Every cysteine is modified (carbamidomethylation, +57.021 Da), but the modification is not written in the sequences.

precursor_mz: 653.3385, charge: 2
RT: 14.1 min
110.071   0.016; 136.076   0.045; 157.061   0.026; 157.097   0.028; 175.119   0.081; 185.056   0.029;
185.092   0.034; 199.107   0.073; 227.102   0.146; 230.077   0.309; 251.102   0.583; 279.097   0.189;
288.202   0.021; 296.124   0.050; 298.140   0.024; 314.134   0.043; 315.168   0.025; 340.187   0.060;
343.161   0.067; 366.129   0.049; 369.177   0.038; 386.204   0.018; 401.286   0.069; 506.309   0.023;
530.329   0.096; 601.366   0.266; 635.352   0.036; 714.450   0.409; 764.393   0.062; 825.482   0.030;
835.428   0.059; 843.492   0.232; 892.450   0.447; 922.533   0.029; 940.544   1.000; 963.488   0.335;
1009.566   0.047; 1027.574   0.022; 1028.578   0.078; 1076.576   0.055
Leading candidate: DYSPELAELIR
ID confidence: 0.99
Modifications: none
Calculated mass: 1304.6612 Da
Precursor mass error: +0.9 ppm
Explained intensity: 69%
Measured neutral mass: 1304.662 Da
Order taken from the database: D1-Y2
Assignments: y1 at 175.119, y2 at 288.202, y3 at 401.286, y4 at 530.329, y5 at 601.366, y6 at 714.450, y7 at 843.492, y8 at 940.544, y9 at 1027.574, b2 at 279.097, b3 at 366.129, y7-H2O at 825.482, y8-H2O at 922.533, y9-H2O at 1009.566, a2 at 251.102, internal-SP-CO at 157.097, internal-SP at 185.092, internal-PE-CO at 199.107, internal-PE at 227.102, internal-SPE-H2O at 296.124, internal-SPE at 314.134, internal-PEL at 340.187, imm Y at 136.076

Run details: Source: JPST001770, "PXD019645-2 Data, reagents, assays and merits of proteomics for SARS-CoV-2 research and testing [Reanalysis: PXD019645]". The protein sample was treated with trypsin for digestion. Tandem mass spectra were obtained on Orbitrap Fusion Lumos.